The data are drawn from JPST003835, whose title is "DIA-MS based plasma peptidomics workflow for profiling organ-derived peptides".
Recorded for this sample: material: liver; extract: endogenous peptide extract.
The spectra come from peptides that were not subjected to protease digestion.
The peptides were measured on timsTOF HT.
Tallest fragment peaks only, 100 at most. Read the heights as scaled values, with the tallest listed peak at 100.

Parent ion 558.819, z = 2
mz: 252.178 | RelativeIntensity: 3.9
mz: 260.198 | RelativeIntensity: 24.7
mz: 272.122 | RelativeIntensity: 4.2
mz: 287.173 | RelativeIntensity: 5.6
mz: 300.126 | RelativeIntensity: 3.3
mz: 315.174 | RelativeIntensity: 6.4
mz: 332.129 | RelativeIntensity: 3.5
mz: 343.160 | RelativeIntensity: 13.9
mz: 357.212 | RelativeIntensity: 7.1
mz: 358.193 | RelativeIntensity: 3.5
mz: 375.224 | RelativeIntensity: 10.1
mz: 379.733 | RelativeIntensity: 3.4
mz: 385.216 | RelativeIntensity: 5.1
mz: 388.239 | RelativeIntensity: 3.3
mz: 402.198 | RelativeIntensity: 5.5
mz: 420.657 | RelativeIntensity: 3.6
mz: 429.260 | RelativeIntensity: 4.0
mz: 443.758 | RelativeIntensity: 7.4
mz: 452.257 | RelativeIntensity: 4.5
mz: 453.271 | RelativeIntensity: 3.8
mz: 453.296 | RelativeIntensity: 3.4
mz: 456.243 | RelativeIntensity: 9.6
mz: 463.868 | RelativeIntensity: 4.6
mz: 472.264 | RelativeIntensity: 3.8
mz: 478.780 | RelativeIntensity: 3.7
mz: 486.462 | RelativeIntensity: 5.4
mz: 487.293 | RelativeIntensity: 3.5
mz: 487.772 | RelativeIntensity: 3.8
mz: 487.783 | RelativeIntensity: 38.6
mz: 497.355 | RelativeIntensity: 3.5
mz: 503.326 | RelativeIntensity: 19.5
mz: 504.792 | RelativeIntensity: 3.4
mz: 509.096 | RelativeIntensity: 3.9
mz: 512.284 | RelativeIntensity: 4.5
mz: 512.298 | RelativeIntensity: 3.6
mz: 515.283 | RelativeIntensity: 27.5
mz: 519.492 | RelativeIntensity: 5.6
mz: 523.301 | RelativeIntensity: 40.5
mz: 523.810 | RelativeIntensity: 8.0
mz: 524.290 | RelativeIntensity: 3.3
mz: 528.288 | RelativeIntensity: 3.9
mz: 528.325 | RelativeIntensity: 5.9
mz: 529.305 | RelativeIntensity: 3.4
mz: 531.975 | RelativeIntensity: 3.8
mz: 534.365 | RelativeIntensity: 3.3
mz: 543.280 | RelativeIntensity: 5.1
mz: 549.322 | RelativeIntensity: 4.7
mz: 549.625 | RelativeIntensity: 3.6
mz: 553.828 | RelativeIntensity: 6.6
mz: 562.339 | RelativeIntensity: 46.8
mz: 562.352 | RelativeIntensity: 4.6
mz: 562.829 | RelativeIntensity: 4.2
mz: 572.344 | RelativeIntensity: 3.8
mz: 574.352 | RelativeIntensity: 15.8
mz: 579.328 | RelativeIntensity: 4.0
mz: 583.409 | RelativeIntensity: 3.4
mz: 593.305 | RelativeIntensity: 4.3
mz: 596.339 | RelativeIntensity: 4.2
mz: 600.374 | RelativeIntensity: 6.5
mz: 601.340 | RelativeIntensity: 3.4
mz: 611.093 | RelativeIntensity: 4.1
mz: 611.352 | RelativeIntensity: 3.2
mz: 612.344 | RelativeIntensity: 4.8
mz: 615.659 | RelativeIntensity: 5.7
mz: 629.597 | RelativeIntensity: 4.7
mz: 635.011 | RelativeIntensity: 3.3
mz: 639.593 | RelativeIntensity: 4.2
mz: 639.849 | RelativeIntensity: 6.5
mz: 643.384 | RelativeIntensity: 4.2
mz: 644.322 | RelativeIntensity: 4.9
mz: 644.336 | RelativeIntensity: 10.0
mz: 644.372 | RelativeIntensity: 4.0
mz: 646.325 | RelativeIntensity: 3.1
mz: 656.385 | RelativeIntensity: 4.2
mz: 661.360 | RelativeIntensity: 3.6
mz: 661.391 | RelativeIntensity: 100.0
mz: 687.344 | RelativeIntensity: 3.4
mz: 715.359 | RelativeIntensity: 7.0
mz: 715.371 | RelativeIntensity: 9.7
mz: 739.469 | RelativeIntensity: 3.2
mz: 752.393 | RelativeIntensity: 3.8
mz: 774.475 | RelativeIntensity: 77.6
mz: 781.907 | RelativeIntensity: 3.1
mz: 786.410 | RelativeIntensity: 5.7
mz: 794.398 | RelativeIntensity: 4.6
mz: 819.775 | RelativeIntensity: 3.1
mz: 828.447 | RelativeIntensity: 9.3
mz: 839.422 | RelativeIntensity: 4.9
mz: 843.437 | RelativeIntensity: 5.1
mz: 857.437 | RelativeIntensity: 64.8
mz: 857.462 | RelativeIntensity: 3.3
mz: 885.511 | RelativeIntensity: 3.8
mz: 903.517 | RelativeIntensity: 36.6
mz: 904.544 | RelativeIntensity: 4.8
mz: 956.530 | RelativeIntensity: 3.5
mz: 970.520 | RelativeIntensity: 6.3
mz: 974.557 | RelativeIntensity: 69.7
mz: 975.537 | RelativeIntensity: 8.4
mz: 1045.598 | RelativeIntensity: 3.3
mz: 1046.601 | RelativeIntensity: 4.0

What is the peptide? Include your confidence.
1. AAAELSAKDLK, 0.99

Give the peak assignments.
260.20: y2, 287.17: int SAK, 343.16: b4, 357.21: y3-H2O, 358.19: y3-NH3, 375.22: y3, 402.20: int SAKD, 452.26: y8++, 456.24: b5, 478.78: y9-H2O++, 487.78: y9++, 503.33: y4, 515.28: a6, 523.30: y10++, 543.28: b6, 574.35: y5, 643.38: y6-H2O, 644.37: y6-NH3, 661.39: y6, 774.48: y7, 839.42: b9-H2O, 857.44: b9, 885.51: y8-H2O, 903.52: y8, 956.53: y9-H2O, 970.52: b10, 974.56: y9, 1045.60: y10, 1046.60: y10 13C

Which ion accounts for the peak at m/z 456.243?
That peak, m/z 456.243, is b5: the first 5 residues (AAAEL), charge 1+.

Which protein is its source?
Parathymosin (Ptms, Q9D0J8), residues 8 to 18.

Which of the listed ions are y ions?
y2, y3, y4, y5, y6, y7, y8, y9 and y10.